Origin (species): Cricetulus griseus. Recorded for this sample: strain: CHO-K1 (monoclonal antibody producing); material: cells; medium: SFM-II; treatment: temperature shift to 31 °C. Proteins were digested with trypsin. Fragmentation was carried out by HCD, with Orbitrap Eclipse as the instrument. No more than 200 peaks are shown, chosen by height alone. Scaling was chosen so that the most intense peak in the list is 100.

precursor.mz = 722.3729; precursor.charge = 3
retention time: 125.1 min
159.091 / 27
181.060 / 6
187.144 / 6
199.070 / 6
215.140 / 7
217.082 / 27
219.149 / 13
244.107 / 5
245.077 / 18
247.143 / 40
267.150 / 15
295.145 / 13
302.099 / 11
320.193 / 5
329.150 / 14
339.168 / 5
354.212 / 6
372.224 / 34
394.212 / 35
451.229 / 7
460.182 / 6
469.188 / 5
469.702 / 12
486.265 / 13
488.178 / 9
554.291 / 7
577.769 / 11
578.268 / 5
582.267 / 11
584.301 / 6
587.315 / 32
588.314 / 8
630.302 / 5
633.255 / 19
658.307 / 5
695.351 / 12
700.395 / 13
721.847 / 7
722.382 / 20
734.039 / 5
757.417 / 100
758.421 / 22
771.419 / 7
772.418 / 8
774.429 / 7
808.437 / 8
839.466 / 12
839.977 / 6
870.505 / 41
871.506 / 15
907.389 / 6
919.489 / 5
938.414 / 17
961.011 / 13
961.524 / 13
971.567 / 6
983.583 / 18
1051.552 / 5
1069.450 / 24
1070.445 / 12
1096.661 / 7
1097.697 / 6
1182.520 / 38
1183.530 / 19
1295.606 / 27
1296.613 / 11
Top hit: DEGWLAEHMLILGITNPAGK, probability 99%
Mods: none; Molecular formula: C97H153N25O29S; Monoisotopic mass: 2164.0987 Da; Precursor error: -0.8 ppm; Share of listed intensity explained: 64%; Bond coverage: 12 of 19; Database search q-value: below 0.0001; Neutral mass: 2164.097 Da; Stretches of unproven order: D1-E2, L5-H8, P17-K20
Ion assignments: 159.09 [W immonium]; 187.14 [internal IT-CO]; 215.14 [internal IT]; 217.08 [a2]; 244.11 [internal GW]; 245.08 [b2]; 302.10 [b3]; 354.21 [y4-H2O]; 372.22 [y4]; 451.23 [internal LAEH]; 460.18 [a4]; 469.19 [internal AEHM]; 469.70 [b8 2+]; 486.27 [y5]; 488.18 [b4]; 587.32 [y6]; 588.31 [y6 isotope]; 700.40 [y7]; 757.42 [y8]; 758.42 [y8 isotope]; 839.47 [y16 2+]; 870.51 [y9]; 871.51 [y9 isotope]; 938.41 [b8]; 961.01 [y18 2+]; 983.58 [y10]; 1069.45 [b9]; 1070.45 [b9 isotope]; 1096.66 [y11]; 1182.52 [b10]; 1183.53 [b10 isotope]; 1295.61 [b11]; 1296.61 [b11 isotope]